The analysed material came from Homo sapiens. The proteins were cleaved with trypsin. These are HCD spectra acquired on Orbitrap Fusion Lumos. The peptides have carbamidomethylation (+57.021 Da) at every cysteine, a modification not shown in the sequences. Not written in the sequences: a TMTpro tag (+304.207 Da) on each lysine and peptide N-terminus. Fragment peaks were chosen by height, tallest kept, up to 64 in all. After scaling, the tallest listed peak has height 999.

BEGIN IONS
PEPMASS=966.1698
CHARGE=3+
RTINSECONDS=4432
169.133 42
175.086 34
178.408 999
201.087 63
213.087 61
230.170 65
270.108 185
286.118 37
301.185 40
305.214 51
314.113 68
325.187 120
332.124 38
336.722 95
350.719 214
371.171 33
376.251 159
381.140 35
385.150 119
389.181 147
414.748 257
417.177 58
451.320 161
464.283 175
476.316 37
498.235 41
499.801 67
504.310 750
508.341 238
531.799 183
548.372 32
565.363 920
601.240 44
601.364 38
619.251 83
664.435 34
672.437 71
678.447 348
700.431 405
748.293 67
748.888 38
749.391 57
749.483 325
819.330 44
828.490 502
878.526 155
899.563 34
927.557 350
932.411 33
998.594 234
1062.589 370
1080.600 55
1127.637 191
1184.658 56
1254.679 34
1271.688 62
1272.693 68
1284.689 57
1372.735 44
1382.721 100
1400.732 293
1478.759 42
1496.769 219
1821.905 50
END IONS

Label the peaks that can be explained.
451.320 y1 +K | 508.341 y2 +G | 565.363 y3 +G | 678.447 y4 +L | 749.483 y5 +A | 878.526 y6 +E | 1080.600 y7 +W[Oxidation] | 1284.689 y9 +GF | 1496.769 y11 +PD | 748.888 y11^2 | 376.251 b1 +A | 504.310 b2 +Q | 601.364 b3 +P | 700.431 b4 +V | 828.490 b5 +Q | 927.557 b6 +V | 998.594 b7 +A | 1127.637 b8 +E | 1184.658 b9 +G | 1271.688 b10 +S | 1400.732 b11 +E | 1062.589 y7-H2O | 531.799 y7-H2O^2 | 1478.759 y11-H2O | 1382.721 b11-H2O | 476.316 a2 | 672.437 a4 | 899.563 a6 | 1372.735 a11 | 201.087 internal AE | 213.087 internal PD | 270.108 internal PDG | 314.113 internal W[Oxidation]E-H2O | 325.187 internal QPV | 332.124 internal W[Oxidation]E | 417.177 internal PDGF | 619.251 internal PDGFW[Oxidation] | 748.293 internal PDGFW[Oxidation]E | 305.214 tag ion | 749.391 y11^2 isotope | 1272.693 b10 isotope

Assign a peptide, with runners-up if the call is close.
AQPVQVAEGSEPDGFW[Oxidation]EALGGK
Confidence in the match: 0.90